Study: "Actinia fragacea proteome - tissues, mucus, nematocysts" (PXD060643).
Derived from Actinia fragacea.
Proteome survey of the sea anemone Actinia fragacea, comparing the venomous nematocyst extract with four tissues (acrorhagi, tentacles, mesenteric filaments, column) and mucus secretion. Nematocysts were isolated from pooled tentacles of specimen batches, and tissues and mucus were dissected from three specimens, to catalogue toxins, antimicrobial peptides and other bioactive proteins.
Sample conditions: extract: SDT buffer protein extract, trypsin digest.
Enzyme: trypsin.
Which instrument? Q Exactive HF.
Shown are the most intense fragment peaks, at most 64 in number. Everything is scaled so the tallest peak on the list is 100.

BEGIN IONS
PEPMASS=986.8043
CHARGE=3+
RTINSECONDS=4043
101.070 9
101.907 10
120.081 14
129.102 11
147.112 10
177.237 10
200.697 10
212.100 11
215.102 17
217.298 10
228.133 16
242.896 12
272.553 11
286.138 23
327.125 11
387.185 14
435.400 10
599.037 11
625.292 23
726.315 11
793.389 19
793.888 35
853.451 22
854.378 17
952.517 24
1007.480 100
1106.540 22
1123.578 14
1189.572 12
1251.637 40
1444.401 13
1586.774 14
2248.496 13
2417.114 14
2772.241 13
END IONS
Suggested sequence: LNFIDHIVGNQPNDQM[+15.9949]VPVADWYEK
Confidence: fairly confident
Other contenders: none in contention
Formula: C133H196N34O41S | Monoisotopic mass: 2957.4018 Da | Intensity explained: 60% | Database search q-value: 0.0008 | Neutral mass: 2957.391 Da
Identified fragments: 1007.480 is y8; 1251.637 is b11; 952.517 is b8; 625.292 is y4; 286.138 is internal VAD; 853.451 is b7; 1106.540 is y9; 854.378 is y14^2; 228.133 is b2; 120.081 is imm. F; 1123.578 is b10; 1189.572 is y10-64; 327.125 is internal PND; 212.100 is internal PN; 129.102 is y1-18; 147.112 is y1; 101.070 is imm. Q